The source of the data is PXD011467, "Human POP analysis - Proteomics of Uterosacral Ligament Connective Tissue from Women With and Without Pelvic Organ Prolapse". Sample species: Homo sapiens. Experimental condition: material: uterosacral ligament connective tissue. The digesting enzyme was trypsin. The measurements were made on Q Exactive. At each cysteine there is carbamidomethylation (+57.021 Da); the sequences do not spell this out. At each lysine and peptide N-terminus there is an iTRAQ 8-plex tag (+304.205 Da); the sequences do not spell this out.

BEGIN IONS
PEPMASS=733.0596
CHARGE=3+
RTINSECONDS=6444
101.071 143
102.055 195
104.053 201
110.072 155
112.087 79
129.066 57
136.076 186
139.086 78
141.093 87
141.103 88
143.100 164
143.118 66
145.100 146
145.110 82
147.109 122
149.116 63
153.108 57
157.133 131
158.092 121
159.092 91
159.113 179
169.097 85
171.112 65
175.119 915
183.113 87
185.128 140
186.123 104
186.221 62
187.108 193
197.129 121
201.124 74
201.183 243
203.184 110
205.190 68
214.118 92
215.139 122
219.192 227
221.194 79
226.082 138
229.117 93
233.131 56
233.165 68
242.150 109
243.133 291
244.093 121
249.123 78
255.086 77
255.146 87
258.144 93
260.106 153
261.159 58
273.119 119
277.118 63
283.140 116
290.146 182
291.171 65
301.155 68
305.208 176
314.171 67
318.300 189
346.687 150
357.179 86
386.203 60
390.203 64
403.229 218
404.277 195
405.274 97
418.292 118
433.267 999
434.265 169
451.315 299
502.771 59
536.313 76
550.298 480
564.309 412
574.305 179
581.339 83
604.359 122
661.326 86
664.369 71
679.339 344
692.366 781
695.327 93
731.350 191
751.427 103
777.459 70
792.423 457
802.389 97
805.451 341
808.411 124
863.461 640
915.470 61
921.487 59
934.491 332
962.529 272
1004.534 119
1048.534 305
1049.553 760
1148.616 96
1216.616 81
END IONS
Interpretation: QMQLENVSVALEFLDR as its M+1 isotope (good)
Intensity explained: 68% | Measured neutral mass: 2196.157 Da (M+1 peak)
Peak annotations: imm. Q 101.07 | imm. E 102.06 | imm. M 104.05 | imm. R-NH3 112.09 | internal-VA-CO 143.12 | internal-AL-CO 157.13 | y1-NH3 158.09 | internal-VS-CO 159.11 | internal-VS-H2O 169.10 | internal-VA 171.11 | y1 175.12 | internal-AL 185.13 | internal-NV-CO 186.12 | internal-VS 187.11 | internal-LD-CO 201.12 | internal-NV 214.12 | internal-LE-CO 215.14 | internal-EN-H2O 226.08 | internal-LD 229.12 | internal-FL-CO 233.17 | internal-QL 242.15 | internal-LE 243.13 | internal-EN 244.09 | internal-EF-CO 249.12 | internal-SVA 258.14 | internal-MQ 260.11 | internal-FL 261.16 | y2-NH3 273.12 | internal-EF 277.12 | y2 290.15 | internal-ALE 314.17 | y3-NH3 386.20 | internal-LEF 390.20 | y3 403.23 | a1 405.27 | b1 433.27 | a2 536.31 | y4 550.30 | b2 564.31 | y5-H2O 661.33 | a3 664.37 | y5 679.34 | b3 692.37 | a4 777.46 | y6 792.42 | b4 805.45 | y14-NH3++ 808.41 | y7 863.46 | b5 934.49 | y8 962.53 | b6 1048.53 | y9 1049.55 | y10 1148.62 | b8-H2O 1216.62